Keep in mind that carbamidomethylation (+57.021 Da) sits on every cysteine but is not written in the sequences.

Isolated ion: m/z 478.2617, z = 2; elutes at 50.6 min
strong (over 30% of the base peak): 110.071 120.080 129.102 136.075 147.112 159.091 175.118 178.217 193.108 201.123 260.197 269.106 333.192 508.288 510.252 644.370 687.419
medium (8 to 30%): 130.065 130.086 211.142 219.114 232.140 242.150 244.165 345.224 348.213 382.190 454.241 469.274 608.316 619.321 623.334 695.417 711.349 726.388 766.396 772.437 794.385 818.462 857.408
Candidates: {"HMLQIWK": "secure, 99%"}
Share of listed intensity explained: 43%; Bonds covered: 6 of 6; Stretches of unproven order: none
Peak annotations:
* 159.09 = W immonium
* 110.07 = H immonium
* 129.10 = y1-H2O
* 147.11 = y1
* 510.25 = b4
* 333.19 = y2
* 269.11 = b2
* 687.42 = y5
* 623.33 = b5
* 130.09 = y1-NH3
* 818.46 = y6
* 382.19 = b3

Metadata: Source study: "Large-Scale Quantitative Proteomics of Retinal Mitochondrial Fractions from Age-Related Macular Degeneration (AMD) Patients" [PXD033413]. The sample was taken from Homo sapiens. Experimental condition: material: retinal pigment epithelium, organelle-enriched fraction; clinical group: early AMD (Minnesota Grading System stage 2). Protein cleavage by trypsin. The mass spectrometer was Orbitrap Fusion Lumos.